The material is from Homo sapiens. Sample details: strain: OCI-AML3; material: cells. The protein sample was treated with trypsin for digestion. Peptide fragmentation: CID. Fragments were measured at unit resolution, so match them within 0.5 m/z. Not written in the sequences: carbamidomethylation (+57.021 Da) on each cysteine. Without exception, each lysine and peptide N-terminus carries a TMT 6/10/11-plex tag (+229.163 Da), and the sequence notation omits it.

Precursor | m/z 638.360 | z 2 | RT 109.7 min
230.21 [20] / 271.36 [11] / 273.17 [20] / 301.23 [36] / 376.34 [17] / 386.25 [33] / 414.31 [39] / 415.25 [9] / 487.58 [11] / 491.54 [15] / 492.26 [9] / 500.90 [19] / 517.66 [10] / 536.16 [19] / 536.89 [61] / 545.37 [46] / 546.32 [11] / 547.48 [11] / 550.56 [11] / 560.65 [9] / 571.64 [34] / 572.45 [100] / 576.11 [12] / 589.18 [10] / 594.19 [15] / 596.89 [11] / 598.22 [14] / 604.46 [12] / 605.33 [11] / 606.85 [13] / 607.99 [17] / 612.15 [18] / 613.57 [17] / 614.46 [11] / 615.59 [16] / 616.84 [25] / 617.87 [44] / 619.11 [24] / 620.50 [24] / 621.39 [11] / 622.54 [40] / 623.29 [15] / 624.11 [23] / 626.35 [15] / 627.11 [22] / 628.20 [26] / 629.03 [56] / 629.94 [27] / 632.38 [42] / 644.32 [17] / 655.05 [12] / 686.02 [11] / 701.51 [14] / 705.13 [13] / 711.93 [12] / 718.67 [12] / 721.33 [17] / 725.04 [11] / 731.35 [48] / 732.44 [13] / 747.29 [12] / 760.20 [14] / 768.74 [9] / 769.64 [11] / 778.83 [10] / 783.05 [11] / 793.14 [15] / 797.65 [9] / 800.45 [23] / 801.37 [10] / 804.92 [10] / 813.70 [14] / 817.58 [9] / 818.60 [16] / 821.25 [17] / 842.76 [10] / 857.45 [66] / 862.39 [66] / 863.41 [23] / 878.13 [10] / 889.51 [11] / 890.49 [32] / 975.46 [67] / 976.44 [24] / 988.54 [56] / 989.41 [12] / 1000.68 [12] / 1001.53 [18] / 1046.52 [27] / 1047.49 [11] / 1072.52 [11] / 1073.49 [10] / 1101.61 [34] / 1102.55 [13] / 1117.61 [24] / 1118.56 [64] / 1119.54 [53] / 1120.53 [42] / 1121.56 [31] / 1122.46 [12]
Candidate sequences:
1. ALMSPAGMLR - 99%
Chemical formula: C52[13C]4H99N14[15N]O14S2
Calculated mass: 1274.7042 Da
Backbone bonds with an ion: 8 of 9
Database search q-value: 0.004
From protein: ICOS ligand (ICOSLG, O75144)
Species: Homo sapiens
Assignments: a1 273.17; b1 301.23; a2 386.25; b2 414.31; b2 iso1 415.25; b3 545.37; b3 iso1 546.32; p-H2O(2+) 629.03; b4 632.38; y6 644.32; y7 731.35; y7 iso1 732.44; b6 800.45; b6 iso1 801.37; b7 857.45; y8 862.39; y8 iso1 863.41; y9 975.46; y9 iso1 976.44; b8 988.54; b8 iso1 989.41; b9 1101.61; b9 iso1 1102.55